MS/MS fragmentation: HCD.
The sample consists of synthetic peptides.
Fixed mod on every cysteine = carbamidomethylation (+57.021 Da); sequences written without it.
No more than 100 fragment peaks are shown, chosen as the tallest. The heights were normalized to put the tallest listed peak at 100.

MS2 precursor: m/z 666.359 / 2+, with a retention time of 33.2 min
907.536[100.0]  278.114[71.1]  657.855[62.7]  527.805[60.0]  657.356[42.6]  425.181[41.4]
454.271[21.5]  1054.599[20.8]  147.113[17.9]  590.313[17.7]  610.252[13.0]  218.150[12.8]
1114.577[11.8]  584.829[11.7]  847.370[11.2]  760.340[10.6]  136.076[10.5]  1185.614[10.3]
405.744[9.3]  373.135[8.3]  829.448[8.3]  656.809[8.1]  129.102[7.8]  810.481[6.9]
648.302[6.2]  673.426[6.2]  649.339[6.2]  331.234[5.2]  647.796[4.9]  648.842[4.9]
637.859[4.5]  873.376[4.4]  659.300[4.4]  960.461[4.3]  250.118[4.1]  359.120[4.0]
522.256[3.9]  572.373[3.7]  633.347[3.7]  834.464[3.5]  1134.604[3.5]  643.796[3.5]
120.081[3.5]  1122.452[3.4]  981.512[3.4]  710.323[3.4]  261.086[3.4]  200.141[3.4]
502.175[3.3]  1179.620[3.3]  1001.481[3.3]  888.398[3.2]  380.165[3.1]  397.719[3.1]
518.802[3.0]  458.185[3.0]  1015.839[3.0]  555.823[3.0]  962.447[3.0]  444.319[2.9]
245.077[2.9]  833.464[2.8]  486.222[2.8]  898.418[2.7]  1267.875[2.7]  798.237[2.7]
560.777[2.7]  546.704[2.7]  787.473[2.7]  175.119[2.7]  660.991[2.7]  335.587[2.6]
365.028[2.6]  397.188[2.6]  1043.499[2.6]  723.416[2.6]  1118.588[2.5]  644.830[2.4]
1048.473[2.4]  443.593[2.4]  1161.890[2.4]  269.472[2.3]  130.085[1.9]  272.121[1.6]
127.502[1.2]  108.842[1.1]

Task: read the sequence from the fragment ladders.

Neutral precursor mass: 1330.703 Da, from m/z 666.359 at charge 2+.

Start at 19.018 (water plus a proton) and follow the y series from the C-terminus:
y1 147.113: +128.095 = K
y2 218.150: +71.037 = A
y3 331.234: +113.084 = L/I
y4 444.319: +113.085 = L/I
y5 572.373: +128.054 = Q
y6 673.426: +101.053 = T
y7 810.481: +137.055 = H
y8 907.536: +97.055 = P
y9 1054.599: +147.063 = F
Subtract the last y ion from the whole peptide (MH+): 277.11 = a gap, perhaps N + Y

Starting from a proton (1.007), the b series reads from the N-terminus:
b2 278.114: +277.107 = a gap, perhaps N + Y
b3 425.181: +147.067 = F
b5 659.300: +234.119 = a gap, perhaps A + Y, or F + S, or H + P
b6 760.340: +101.040 = T
b7 888.398: +128.058 = Q
b8 1001.481: +113.083 = L/I
b9 1114.577: +113.096 = L/I
b10 1185.614: +71.037 = A
Delta mass, final b ion to full peptide (MH+ minus water): 128.09 = K

The steps fix (277.107 Da)FPHTQLLAK, where a mass stands for residues that they leave open. L stands for leucine or isoleucine, which have the same mass.

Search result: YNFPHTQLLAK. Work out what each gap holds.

Gap 277.107 -> YN (277.106)
Total: 1330.703 Da calculated, 1330.703 Da from the precursor.

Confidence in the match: confident
Peak labels: 147.11 (y1), 218.15 (y2), 331.23 (y3), 444.32 (y4), 572.37 (y5), 673.43 (y6), 810.48 (y7), 405.74 (y7^2+), 907.54 (y8), 454.27 (y8^2+), 1054.60 (y9), 527.81 (y9^2+), 584.83 (y10^2+), 278.11 (b2), 425.18 (b3), 659.30 (b5), 760.34 (b6), 888.40 (b7), 1001.48 (b8), 1114.58 (b9), 1185.61 (b10), 129.10 (y1-H2O), 130.09 (y1-NH3), 200.14 (y2-H2O), 518.80 (y9-H2O^2+), 261.09 (b2-NH3), 250.12 (a2), 397.19 (a3), 657.36 (p-H2O^2+), 120.08 (imm F), 136.08 (imm Y), 657.86 (p-H2O^2+ isotope)